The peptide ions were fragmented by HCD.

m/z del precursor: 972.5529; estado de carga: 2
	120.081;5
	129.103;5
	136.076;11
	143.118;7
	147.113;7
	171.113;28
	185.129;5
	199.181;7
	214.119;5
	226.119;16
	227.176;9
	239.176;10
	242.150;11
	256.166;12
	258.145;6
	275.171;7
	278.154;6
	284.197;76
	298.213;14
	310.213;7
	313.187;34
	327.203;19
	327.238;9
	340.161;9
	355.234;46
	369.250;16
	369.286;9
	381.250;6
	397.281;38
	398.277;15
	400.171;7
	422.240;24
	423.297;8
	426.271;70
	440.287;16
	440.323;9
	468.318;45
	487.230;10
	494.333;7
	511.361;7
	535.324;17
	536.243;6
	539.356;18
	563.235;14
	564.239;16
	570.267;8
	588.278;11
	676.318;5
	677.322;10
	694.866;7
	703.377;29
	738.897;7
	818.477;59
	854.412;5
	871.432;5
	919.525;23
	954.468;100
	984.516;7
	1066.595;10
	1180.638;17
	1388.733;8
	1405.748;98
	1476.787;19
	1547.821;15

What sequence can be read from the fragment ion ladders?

The precursor, m/z 972.5529 with charge state 2+, has neutral mass 1943.091 Da.

y series, C-terminal residue first, counted from water plus a proton (19.018):
y1 147.113: +128.095 = K
y2 275.171: +128.058 = Q
y3 422.240: +147.069 = F
y4 535.324: +113.084 = L/I
y? 818.477: +283.153 = an unread stretch
y? 919.525: +101.048 = T
y? 1066.595: +147.070 = F
y? 1180.638: +114.043 = N
y? 1405.748: +225.110 = tentatively P + Q, order unknown
y? 1476.787: +71.039 = A
y? 1547.821: +71.034 = A
How far from the last y ion to MH+? 396.28 = an unread stretch

b ions in order from the N-terminus, measured from a proton (1.007):
b2 171.113: +170.106 = tentatively A + V, or G + L/I, order unknown
b3 284.197: +113.084 = L/I
b4 397.281: +113.084 = L/I
b5 468.318: +71.037 = A
b6 539.356: +71.038 = A

Together the steps give {170.106}LLAA{225.110}NFT{283.153}LFQK, with each open stretch written as its mass. Any L could be I.

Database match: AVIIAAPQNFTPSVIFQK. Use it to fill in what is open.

AV accounts for the 170.106 gap (calc. 170.106).
PQ accounts for the 225.110 gap (calc. 225.111).
PSV accounts for the 283.153 gap (calc. 283.153).
The whole peptide comes to 1943.088 Da, against 1943.091 measured.

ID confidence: 0.99
Fragment ions:
120.081	imm. F
129.103	y1-18
143.118	a2
147.113	y1
171.113	b2
185.129	int IA
199.181	int II-28
226.119	int PQ
227.176	int II
256.166	int IAA
258.145	y2-17
275.171	y2
284.197	b3
298.213	int IIA
340.161	int PQN
369.250	int IIAA
369.286	a4
397.281	b4
422.240	y3
440.323	a5
468.318	b5
487.230	int PQNF
511.361	a6
535.324	y4
539.356	b6
588.278	int PQNFT
694.866	y12-17^2+
703.377	y12^2+
738.897	y13^2+
818.477	y7
919.525	y8
1066.595	y9
1180.638	y10
1388.733	y12-17
1405.748	y12
1476.787	y13
1547.821	y14